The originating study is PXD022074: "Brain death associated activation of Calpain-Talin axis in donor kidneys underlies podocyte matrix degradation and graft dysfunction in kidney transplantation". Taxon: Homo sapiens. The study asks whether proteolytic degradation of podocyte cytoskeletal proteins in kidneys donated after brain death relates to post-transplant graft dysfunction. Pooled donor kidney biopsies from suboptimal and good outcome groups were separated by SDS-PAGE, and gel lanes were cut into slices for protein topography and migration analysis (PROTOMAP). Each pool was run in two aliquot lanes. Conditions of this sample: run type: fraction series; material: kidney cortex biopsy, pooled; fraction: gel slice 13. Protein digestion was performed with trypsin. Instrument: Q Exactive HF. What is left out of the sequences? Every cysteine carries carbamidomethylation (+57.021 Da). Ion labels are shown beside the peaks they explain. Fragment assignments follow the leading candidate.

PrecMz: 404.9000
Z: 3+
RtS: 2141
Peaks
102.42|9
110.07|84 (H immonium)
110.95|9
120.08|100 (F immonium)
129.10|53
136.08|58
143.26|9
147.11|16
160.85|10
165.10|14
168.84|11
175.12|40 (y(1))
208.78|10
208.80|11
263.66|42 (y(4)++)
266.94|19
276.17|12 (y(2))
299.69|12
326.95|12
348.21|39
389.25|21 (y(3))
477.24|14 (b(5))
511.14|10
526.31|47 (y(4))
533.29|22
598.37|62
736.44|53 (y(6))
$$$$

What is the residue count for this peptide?
11 residues long.

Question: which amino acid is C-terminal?
R, that is, arginine.

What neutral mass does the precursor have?
1211.678 Da, which is the difference m/z − 1.00728 multiplied by 3.

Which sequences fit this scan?
KGSGFPIHLTR, 99%

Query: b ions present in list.
b5.

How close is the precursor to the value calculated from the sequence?
Error in ppm: +0.6 (calculated m/z 404.8998).

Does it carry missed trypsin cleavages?
The peptide has 1, after K1.

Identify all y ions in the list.
y1, y2, y3, y4 and y6.